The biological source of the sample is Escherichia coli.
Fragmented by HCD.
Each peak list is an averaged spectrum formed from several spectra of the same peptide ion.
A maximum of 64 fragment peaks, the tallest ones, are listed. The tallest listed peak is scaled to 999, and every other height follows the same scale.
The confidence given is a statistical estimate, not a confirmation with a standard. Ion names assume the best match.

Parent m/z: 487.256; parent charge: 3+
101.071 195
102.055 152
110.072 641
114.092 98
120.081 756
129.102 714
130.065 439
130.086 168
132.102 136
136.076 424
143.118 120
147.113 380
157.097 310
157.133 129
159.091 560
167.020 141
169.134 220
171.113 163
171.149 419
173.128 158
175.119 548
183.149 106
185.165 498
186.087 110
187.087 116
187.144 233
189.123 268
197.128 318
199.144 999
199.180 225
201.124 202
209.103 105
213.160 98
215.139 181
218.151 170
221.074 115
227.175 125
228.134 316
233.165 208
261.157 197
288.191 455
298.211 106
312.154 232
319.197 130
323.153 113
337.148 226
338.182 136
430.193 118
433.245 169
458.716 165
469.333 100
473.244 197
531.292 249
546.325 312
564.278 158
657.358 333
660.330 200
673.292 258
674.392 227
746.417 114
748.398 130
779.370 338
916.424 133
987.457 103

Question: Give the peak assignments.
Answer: 129.102 -> y1-H2O, 159.091 -> immonium W, 147.113 -> y1, 657.358 -> y6-NH3, 546.325 -> y5, 673.292 -> b6, 674.392 -> y6, 337.148 -> b6²⁺, 201.124 -> y2-NH3, 101.071 -> immonium Q, 218.151 -> y2, 433.245 -> y4, 130.086 -> y1-NH3, 319.197 -> y3, 430.193 -> b4

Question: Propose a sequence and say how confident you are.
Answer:
* KADN[Deamidated]GWLQLNTAK (99%)

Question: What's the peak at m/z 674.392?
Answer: That peak, m/z 674.392, is y6: the last 6 residues (QLNTAK), charge 1+.

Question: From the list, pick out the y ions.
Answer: y1, y2, y3, y4, y5 and y6.